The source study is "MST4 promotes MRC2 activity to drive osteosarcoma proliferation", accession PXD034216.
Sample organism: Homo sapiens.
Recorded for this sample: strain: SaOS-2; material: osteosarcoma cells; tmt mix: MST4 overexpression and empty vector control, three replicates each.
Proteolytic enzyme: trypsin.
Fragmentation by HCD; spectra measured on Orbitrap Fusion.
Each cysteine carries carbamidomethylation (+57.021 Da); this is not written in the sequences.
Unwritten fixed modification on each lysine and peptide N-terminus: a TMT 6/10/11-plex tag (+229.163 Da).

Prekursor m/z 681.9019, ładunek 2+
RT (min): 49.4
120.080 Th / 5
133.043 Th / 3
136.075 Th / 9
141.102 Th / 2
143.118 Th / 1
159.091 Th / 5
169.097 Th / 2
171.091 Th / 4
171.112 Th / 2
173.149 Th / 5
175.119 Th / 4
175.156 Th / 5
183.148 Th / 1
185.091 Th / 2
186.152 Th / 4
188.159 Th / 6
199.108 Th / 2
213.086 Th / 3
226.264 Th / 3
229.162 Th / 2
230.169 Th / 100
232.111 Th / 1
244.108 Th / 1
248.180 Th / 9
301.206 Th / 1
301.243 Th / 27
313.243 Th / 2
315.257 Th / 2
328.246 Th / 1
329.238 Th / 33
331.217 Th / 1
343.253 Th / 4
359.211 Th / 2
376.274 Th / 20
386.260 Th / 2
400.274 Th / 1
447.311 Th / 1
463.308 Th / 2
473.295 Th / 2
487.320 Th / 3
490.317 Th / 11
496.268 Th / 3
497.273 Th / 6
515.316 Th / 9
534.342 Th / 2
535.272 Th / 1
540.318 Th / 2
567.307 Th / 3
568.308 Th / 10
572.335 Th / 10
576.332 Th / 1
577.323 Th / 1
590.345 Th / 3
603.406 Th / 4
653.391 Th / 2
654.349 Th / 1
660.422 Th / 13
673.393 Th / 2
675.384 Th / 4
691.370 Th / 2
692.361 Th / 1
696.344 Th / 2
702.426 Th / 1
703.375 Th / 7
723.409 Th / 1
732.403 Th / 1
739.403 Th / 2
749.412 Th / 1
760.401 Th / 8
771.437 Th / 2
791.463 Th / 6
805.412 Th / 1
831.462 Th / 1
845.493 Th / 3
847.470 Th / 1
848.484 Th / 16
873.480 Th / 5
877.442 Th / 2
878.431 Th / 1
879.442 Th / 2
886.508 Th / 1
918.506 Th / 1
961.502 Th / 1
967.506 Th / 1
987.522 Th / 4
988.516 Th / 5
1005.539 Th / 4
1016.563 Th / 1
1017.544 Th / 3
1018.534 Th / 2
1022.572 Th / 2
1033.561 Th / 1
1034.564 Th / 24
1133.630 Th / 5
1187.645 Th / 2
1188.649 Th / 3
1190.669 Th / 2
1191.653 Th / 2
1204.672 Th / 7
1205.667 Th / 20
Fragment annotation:
m/z 376.274: y1
m/z 490.317: y2
m/z 603.406: y3
m/z 660.422: y4
m/z 791.463: y5
m/z 848.484: y6
m/z 1034.564: y7
m/z 329.238: b1
m/z 515.316: b2
m/z 572.335: b3
m/z 703.375: b4
m/z 760.401: b5
m/z 873.480: b6
m/z 987.522: b7
m/z 473.295: y2-NH3
m/z 831.462: y6-NH3
m/z 1017.544: y7-NH3
m/z 301.243: a1
m/z 487.320: a2
m/z 675.384: a4
m/z 732.403: a5
m/z 845.493: a6
m/z 673.393: precursor-NH3²⁺
m/z 143.118: GL-CO internal
m/z 171.112: GL internal
m/z 244.108: WG internal
m/z 159.091: imm. W
m/z 230.169: whole tag
Top hit: VWGMGLNK
Confidence: 99%
Close rivals: none
Mods: only the fixed ones; Monoisotopic mass: 1361.7895 Da; Bonds covered: 7 of 7; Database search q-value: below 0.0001; Protein: RCC1-like G exchanging factor-like protein (RCC1L, Q96I51); Residues: 131-138; Species: Homo sapiens; Precursor neutral mass: 1361.789 Da; Order not shown by the fragments: none